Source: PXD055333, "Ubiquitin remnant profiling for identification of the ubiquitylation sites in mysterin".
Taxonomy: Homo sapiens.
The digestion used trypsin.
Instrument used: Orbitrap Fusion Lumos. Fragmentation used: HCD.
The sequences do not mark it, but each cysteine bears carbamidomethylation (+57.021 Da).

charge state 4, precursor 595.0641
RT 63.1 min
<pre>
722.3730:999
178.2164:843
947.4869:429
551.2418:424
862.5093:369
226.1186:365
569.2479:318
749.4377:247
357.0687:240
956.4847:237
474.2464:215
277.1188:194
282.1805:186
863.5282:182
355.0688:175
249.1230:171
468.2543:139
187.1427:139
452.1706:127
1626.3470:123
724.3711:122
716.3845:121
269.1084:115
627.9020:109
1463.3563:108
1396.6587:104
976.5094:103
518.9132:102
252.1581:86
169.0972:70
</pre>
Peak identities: 722.3730 y(6), 947.4869 y(8) +PQ, 474.2464 y(8)++, 269.1084 b(2) +HM, 569.2479 b(5) +NSV, 452.1706 b(4)-H2O, 551.2418 b(5)-H2O, 282.1805 int PAL, 468.2543 int PQK[GG]
Putative peptide: HMNSVPQK[GG]PALIPQPTFTEK - 60%
Observed mass: 2376.227 Da